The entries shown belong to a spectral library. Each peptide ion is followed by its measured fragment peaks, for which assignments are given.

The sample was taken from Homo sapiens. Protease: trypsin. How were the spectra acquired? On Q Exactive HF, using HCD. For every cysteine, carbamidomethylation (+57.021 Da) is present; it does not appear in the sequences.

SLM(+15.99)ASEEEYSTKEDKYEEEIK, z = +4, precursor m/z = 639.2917
180.102 ... 24
189.087 ... 46 internal ST
191.085 ... 91 internal M(+15.99)A-CO
199.181 ... 29
201.124 ... 89 b2
217.082 ... 53 internal SE
219.079 ... 82 internal M(+15.99)A
241.082 ... 24 internal EE-H2O
259.093 ... 35 internal EE
260.197 ... 100 y2
303.385 ... 31
348.159 ... 35 b3
400.165 ... 20
512.183 ... 22
518.285 ... 27 y4
573.259 ... 27
573.510 ... 26
573.769 ... 21
581.632 ... 65
604.298 ... 25
623.544 ... 22
635.068 ... 31
635.323 ... 23
635.578 ... 23
647.323 ... 32 y5
649.320 ... 27
677.976 ... 28
694.336 ... 19
706.352 ... 34 y11++
707.336 ... 21
712.655 ... 26 y17+++
713.342 ... 29
729.851 ... 38
730.356 ... 39
732.387 ... 22
736.344 ... 21 y18+++
749.867 ... 71 y12++
750.369 ... 81 y12++ isotope
764.021 ... 32
764.348 ... 54
771.705 ... 37
772.389 ... 34
785.359 ... 32
793.883 ... 24
810.391 ... 63 y6
831.400 ... 86 y13++
831.901 ... 98 y13++ isotope
836.873 ... 22
886.918 ... 20 y14-H2O++
887.404 ... 25 y14-NH3++
895.920 ... 67 y14++
938.481 ... 20 y7
951.441 ... 28 y15-H2O++
951.929 ... 23 y15-NH3++
960.444 ... 79 y15++
1024.967 ... 47 y16++
1025.465 ... 69 y16++ isotope
1051.461 ... 21
1053.508 ... 24 y8
1068.479 ... 88 y17++
1103.990 ... 27 y18++
1108.987 ... 23
1123.542 ... 25
1182.555 ... 34 y9
ID confidence: 0.99

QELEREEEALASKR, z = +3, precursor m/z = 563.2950
120.080 ... 5
129.102 ... 42
130.087 ... 8
136.076 ... 18
147.113 ... 10
157.133 ... 6
167.081 ... 5
175.119 ... 32 y1
185.165 ... 9
195.075 ... 5
201.122 ... 6
212.103 ... 9
213.087 ... 8
230.114 ... 7 a2
231.144 ... 6 y4++
240.098 ... 7 b2-H2O
241.081 ... 6 b2-NH3
258.106 ... 5 b2
267.117 ... 11
268.129 ... 7
274.187 ... 10
278.152 ... 6
286.140 ... 11
287.688 ... 8 y5++
303.215 ... 7 y2
303.352 ... 6
315.699 ... 6
323.203 ... 5 y6++
379.201 ... 9
389.183 ... 6
390.245 ... 19 y3
416.299 ... 10
417.179 ... 6
444.716 ... 100
461.283 ... 52 y4
466.230 ... 6
484.188 ... 7
513.231 ... 11 b8-H2O++
531.323 ... 10
544.233 ... 5 internal EREE
545.279 ... 9
548.752 ... 7 b9-H2O++
549.245 ... 5 b9-NH3++
551.288 ... 8
551.615 ... 14
557.288 ... 83 p-H2O+++
574.369 ... 25 y5
578.277 ... 6
594.822 ... 11 y10++
645.404 ... 17 y6
650.332 ... 6 y11-H2O++
659.340 ... 11 y11++
677.331 ... 5
715.885 ... 36 y12++
768.345 ... 6 b6-NH3
774.447 ... 7 y7
780.405 ... 15 y13++
781.396 ... 11
794.349 ... 14
893.413 ... 5
897.391 ... 12 b7-NH3
925.431 ... 5
1026.440 ... 22 b8-NH3
1097.479 ... 19 b9-NH3
ID confidence: 0.90

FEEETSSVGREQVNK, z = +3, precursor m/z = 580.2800
120.081 ... 100 imm F
129.103 ... 18 y1-H2O
130.087 ... 4 y1-NH3
147.112 ... 6 y1
186.092 ... 5
207.085 ... 16
226.118 ... 5
231.098 ... 5 internal ET
241.082 ... 5
249.124 ... 51 a2
261.155 ... 16 y2
277.118 ... 21 b2
342.129 ... 4
360.223 ... 3 y3
446.863 ... 6
460.275 ... 4
552.298 ... 4 y10++
602.820 ... 11 y11++
603.318 ... 13 y11++ isotope
667.341 ... 11 y12++
722.853 ... 6 y13-H2O++
723.353 ... 11 y13-NH3++
731.863 ... 28 y13++
788.373 ... 4
796.397 ... 6 y14++
796.881 ... 10
830.449 ... 5 y7
ID confidence: 0.99